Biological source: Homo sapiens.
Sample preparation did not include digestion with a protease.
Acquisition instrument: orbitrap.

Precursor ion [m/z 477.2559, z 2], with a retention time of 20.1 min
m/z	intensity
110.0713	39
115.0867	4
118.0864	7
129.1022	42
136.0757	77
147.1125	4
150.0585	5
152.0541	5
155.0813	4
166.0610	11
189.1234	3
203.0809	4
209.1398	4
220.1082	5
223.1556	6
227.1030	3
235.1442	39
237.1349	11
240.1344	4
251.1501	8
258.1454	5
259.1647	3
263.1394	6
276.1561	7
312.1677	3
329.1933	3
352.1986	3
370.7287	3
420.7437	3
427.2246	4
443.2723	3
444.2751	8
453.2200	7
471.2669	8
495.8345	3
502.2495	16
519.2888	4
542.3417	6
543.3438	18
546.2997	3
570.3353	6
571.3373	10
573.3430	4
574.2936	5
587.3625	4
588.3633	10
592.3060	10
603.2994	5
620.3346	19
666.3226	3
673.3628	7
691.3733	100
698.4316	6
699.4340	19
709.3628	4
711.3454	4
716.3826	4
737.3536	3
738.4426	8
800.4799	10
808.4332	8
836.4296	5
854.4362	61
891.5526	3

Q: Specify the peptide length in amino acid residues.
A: Its length is 9 residues.

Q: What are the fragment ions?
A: 118.0864 y(1), 189.1234 y(2), 276.1561 y(3), 519.2888 y(5), 620.3346 y(6), 691.3733 y(7), 854.4362 y(8), 263.1394 b(2), 836.4296 b(8), 258.1454 y(3)-H2O, 673.3628 y(7)-H2O, 574.2936 b(5)-NH3, 235.1442 a(2), 808.4332 a(8), 329.1933 internal-ATR, 136.0757 imm Y

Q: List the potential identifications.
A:
  VYATRSSAV	99%

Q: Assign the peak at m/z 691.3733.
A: Assignment for m/z 691.3733: y(7), i.e. the last 7 residues (ATRSSAV), charge 1+.

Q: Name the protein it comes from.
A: Vimentin (VIM, P08670), residues 60 to 68.